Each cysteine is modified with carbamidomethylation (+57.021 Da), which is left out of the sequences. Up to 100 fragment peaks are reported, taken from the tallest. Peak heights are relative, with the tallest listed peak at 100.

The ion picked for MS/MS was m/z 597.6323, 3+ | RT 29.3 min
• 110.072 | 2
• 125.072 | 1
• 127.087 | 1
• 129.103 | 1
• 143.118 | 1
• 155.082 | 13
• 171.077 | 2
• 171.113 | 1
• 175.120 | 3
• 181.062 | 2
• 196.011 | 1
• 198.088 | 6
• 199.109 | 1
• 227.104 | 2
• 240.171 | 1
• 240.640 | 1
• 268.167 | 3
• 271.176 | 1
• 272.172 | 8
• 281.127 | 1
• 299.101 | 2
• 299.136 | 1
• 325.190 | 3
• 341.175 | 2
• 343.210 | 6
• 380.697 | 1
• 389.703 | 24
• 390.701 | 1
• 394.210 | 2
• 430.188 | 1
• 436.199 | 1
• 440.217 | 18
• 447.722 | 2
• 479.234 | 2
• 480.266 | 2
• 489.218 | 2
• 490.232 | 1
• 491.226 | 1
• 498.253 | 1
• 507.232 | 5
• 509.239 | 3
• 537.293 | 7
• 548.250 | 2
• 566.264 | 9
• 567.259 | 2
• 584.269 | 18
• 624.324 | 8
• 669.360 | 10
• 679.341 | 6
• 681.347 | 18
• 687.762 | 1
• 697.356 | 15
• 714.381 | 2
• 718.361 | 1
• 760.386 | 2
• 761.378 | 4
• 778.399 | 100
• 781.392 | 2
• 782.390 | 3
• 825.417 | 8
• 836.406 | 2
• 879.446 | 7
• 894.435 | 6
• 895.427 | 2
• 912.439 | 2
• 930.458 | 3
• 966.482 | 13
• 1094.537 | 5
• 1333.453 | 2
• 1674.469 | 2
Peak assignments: [(175.120, "y(1)"), (272.172, "y(2)"), (343.210, "y(3)"), (480.266, "y(4)"), (240.640, "y(4)²⁺"), (537.293, "y(5)"), (624.324, "y(6)"), (681.347, "y(7)"), (341.175, "y(7)²⁺"), (778.399, "y(8)"), (389.703, "y(8)²⁺"), (879.446, "y(9)"), (966.482, "y(10)"), (1094.537, "y(11)"), (155.082, "b(2)"), (268.167, "b(3)"), (325.190, "b(4)"), (440.217, "b(5)"), (584.269, "b(7)"), (697.356, "b(8)"), (825.417, "b(9)"), (912.439, "b(10)"), (760.386, "y(8)-H2O"), (761.378, "y(8)-NH3"), (380.697, "y(8)-H2O²⁺"), (509.239, "b(6)-H2O"), (566.264, "b(7)-H2O"), (679.341, "b(8)-H2O"), (894.435, "b(10)-H2O"), (895.427, "b(10)-NH3"), (127.087, "a(2)"), (240.171, "a(3)"), (669.360, "a(8)"), (143.118, "int. GL-CO"), (171.113, "int. GL"), (199.109, "int. TP"), (299.136, "int. PGSG"), (436.199, "int. PGSGH"), (507.232, "int. PGSGHA"), (110.072, "imm(H)")]
Sequence: PGLGDSGIQSTPGSGHAPR (prob. 99%)
PTMs: none
Theoretical neutral mass: 1789.8707 Da
Bonds covered: 16 of 18
Species: Homo sapiens
Observed mass: 1789.875 Da

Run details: The biological source of the sample is Homo sapiens. The fragmentation method was HCD.